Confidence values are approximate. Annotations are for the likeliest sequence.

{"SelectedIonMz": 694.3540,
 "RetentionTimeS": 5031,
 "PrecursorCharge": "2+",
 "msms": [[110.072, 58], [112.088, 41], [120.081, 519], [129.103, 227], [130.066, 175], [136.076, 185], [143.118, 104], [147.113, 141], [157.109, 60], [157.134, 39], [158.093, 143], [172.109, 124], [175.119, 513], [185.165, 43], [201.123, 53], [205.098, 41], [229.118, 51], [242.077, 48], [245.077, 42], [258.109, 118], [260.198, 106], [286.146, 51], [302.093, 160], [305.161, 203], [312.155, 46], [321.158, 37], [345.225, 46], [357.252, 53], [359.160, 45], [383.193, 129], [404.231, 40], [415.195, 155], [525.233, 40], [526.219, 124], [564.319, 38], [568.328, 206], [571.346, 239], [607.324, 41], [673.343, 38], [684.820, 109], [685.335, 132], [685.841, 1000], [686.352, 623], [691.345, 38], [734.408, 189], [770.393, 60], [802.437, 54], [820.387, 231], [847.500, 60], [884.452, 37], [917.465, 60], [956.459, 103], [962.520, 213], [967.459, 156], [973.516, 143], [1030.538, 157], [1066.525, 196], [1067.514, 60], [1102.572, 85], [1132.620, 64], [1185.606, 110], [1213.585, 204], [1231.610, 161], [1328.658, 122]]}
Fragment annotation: 112.088 is Imm-R-NH3, 120.081 is Imm-F, 136.076 is Imm-Y, 157.109 is y1-H2O, 158.093 is y1-NH3, 175.119 is y1, 286.146 is b2, 305.161 is y2-NH3, 404.231 is y3-NH3, 415.195 is b3, 568.328 is y4, 673.343 is b5-H2O, 685.841 is parent-NH3 2+, 691.345 is b5, 820.387 is b6, 967.459 is b7, 973.516 is y7, 1066.525 is b8, 1102.572 is y8, 1185.606 is a9, 1213.585 is b9, 1231.610 is y9
Candidate peptides:
1) REEYIEFVFR (confidence 99%)
Modified residues: none
Intensity explained: 50%
Bonds covered: 8 of 9
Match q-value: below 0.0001
Precursor neutral mass: 1386.693 Da

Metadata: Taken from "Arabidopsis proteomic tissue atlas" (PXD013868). The specimen is from Arabidopsis thaliana. Recorded for this sample: strain: Columbia-0; genotype: wild type. Digestion protease: trypsin. Measured on Q Exactive HF (HCD).